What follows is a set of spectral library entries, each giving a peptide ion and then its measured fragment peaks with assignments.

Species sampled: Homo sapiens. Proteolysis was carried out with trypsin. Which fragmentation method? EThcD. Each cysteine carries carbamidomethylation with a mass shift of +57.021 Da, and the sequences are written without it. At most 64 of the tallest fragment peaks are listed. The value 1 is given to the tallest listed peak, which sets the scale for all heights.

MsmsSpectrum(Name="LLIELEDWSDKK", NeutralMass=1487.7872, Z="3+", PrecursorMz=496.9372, peaks=[(141.420, 0.04), (148.515, 0.20), (169.553, 0.04), (178.315, 1.00), (183.173, 0.05), (187.560, 0.04), (201.616, 0.04), (211.396, 0.05), (227.176, 0.13, "b_2"), (228.800, 0.05), (232.772, 0.04), (259.189, 0.19, "z_2"), (275.208, 0.17, "y_2"), (298.513, 0.04), (340.261, 0.07, "b_3"), (341.853, 0.05), (357.287, 0.17, "c_3"), (360.662, 0.05), (374.217, 0.07, "z_3"), (375.225, 0.19, "z_3+H"), (403.263, 0.05), (413.293, 0.06), (442.316, 0.07), (458.990, 0.05), (461.249, 0.36, "z_4"), (467.950, 0.06), (486.330, 0.45, "c_4"), (516.419, 0.06), (575.275, 0.15, "y_9(2+)"), (599.414, 0.35, "c_5"), (623.809, 0.14, "z_10(2+)"), (631.818, 0.25, "y_10(2+)"), (647.329, 0.23, "z_5"), (658.823, 0.16), (666.957, 0.06), (680.352, 0.32), (688.864, 0.07), (715.402, 0.10), (762.355, 1.00, "z_6"), (778.376, 0.09, "y_6"), (799.472, 0.05), (843.484, 0.36, "c_7"), (891.397, 0.25, "z_7"), (930.375, 0.12), (975.495, 0.09), (992.439, 0.12), (992.537, 0.08), (994.506, 0.06), (1004.481, 0.47, "z_8"), (1020.500, 0.12, "y_8"), (1028.551, 0.07, "c_8-H"), (1029.562, 0.57, "c_8"), (1115.591, 0.13, "c_9-H"), (1116.590, 0.20, "c_9"), (1133.527, 0.26, "z_9"), (1134.530, 0.34, "z_9+H"), (1149.549, 0.14, "y_9"), (1187.608, 0.11), (1231.622, 0.42, "c_10"), (1247.610, 0.08, "z_10+H"), (1248.617, 0.08, "z_10+H 13C"), (1359.714, 0.51, "c_11"), (1429.785, 0.09), (1430.788, 0.10)])
Assignment confidence: near certain, 99%

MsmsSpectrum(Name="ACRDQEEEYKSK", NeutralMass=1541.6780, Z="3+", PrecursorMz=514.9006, peaks=[(148.515, 0.14), (178.309, 0.07), (178.316, 0.72), (219.134, 0.12, "z_2+H"), (229.130, 0.12), (318.178, 0.08), (346.221, 0.18, "z_3"), (405.203, 0.59, "c_3"), (509.285, 0.34, "z_4"), (520.230, 0.36, "c_4"), (525.304, 0.08, "y_4"), (546.246, 0.10), (579.314, 0.08), (638.328, 0.83, "z_5"), (638.567, 0.07), (648.292, 0.35, "c_5"), (648.805, 0.20), (654.347, 0.07, "y_5"), (663.288, 0.09), (663.792, 0.17, "c_10(2+)"), (683.318, 0.18), (689.323, 0.09), (704.841, 0.09), (707.307, 0.49, "c_11(2+)"), (741.710, 0.07), (742.341, 0.08), (777.331, 1.00, "c_6"), (793.405, 0.09), (829.454, 0.11), (837.085, 0.07), (851.088, 0.18), (856.764, 0.21), (862.358, 0.08), (896.413, 0.41, "z_7"), (906.374, 0.91, "c_7"), (912.432, 0.10, "y_7"), (940.485, 0.09), (988.491, 0.07), (991.407, 0.07), (1024.470, 0.34, "z_8"), (1028.466, 0.10), (1028.548, 0.34), (1030.544, 0.27), (1035.417, 0.49, "c_8"), (1040.034, 0.10), (1126.056, 0.10), (1139.498, 0.52, "z_9"), (1155.518, 0.10, "y_9"), (1190.104, 0.14), (1198.479, 0.49, "c_9"), (1205.088, 0.07), (1254.623, 0.11), (1276.129, 0.12), (1276.632, 0.38), (1284.642, 0.09), (1285.144, 0.37), (1295.599, 0.14, "z_10"), (1296.606, 0.21, "z_10+H"), (1325.568, 0.14, "c_10-H"), (1326.576, 0.28, "c_10"), (1366.640, 0.11), (1413.610, 0.09, "c_11"), (1414.616, 0.11, "c_11 13C"), (1469.651, 0.08)])
Assignment confidence: near certain, 99%